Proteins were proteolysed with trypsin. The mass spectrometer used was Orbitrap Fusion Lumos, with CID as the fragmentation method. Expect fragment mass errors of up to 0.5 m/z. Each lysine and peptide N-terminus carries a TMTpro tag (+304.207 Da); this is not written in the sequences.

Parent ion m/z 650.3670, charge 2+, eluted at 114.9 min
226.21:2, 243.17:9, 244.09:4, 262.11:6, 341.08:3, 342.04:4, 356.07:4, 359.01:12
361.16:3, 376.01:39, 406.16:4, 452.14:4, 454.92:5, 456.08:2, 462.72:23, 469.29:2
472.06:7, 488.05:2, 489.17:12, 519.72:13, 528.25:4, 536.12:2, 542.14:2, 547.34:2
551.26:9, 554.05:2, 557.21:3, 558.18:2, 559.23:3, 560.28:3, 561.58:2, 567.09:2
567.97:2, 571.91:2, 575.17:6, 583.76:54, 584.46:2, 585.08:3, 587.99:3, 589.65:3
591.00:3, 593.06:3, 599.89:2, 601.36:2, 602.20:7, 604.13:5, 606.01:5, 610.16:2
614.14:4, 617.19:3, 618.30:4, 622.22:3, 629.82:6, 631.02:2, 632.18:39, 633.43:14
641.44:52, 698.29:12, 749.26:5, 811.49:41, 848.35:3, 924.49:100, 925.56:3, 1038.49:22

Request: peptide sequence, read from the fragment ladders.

Taking the precursor at m/z 650.3670 with its charge of 2+, we get a neutral mass of 1298.719 Da.

y series | from C-terminus | start H2O + H+ (19.018):
y2 262.11: +243.09 = tentatively D + Q, or E + N, or G + W, or R + S, order unknown
y3 376.01: +113.90 = N
y4 489.17: +113.16 = L/I
y5 602.20: +113.03 = L/I
y6 749.26: +147.06 = F
y7 848.35: +99.09 = V
Gap between the last y ion and the whole peptide (MH+): 451.38 = F with the terminal +304.21

For the b series, read from the N-terminus and start from a proton (1.007):
b1 452.14: +451.13 = F with the terminal +304.21
b2 551.26: +99.12 = V
b3 698.29: +147.03 = F
b4 811.49: +113.20 = L/I
b5 924.49: +113.00 = L/I
b6 1038.49: +114.00 = N
From the last b ion to the whole peptide (MH+, less water): 243.23 = tentatively D + Q, or E + N, or G + W, or R + S, order unknown

What the steps support is FVFLLN(243.09 Da); they leave the rest open. Leu and Ile weigh the same, so both are written L.

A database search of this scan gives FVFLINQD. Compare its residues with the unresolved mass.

QD accounts for the 243.09 gap (calc. 243.086).
Its calculated mass is 1298.720 Da, and the precursor gives 1298.719.

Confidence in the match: confident, 99%
Matched peaks: y2 = 262.11; y3-NH3 = 359.01; y3 = 376.01; b1 = 452.14; y4-NH3 = 472.06; y4 = 489.17; b2 = 551.26; y5 = 602.20; p-H2O++ = 641.44; b3 = 698.29; y6 = 749.26; b4 = 811.49; y7 = 848.35; b5 = 924.49; b5 M+1 = 925.56; b6 = 1038.49